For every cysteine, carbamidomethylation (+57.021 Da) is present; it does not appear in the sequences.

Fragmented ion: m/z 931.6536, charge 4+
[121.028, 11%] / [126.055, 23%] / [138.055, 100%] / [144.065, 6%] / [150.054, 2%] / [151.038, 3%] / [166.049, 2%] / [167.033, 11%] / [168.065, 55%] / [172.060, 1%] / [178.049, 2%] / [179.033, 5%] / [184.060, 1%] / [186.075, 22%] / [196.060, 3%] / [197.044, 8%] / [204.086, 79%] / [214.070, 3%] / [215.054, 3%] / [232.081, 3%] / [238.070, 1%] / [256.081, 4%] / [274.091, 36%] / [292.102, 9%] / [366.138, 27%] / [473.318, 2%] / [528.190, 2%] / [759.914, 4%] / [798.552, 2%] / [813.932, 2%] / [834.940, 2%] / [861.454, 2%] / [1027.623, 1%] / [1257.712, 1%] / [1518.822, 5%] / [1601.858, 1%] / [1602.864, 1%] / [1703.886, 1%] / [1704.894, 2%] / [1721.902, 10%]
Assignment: N[+2204.7724]FTENDLLVRIGK
P(correct): 0.90
Mods: an N-glycan of composition HexNAc4Hex5NeuAc2 on N1; Monoisotopic mass: 3722.5926 Da; Error: -2.0 ppm; Matched intensity: 80%; Backbone bonds with an ion: 4 of 12; Organism: Equus caballus; Order taken from the database: N1-F2, T3-E4, N5-D6, L7-V9, R10-K13
Peak identities: {"138.055": "ox HexNAc fragment", "204.086": "ox HexNAc", "168.065": "ox HexNAc-2H2O", "274.091": "ox NeuAc-H2O", "366.138": "ox HexHexNAc", "186.075": "ox HexNAc-H2O", "1721.902": "Y1", "292.102": "ox NeuAc", "144.065": "ox HexNAc fragment", "1518.822": "Y0", "759.914": "Y0^2", "861.454": "Y1^2", "798.552": "y7", "473.318": "y4", "528.190": "ox Hex2HexNAc", "1257.712": "y11", "1027.623": "y9"}

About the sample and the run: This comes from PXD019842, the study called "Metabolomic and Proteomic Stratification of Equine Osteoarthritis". The biological source of the sample is Equus caballus. Sample conditions: material: synovial fluid; extract: ProteoMiner depleted. Cleavage enzyme: trypsin. The instrument was Q Exactive.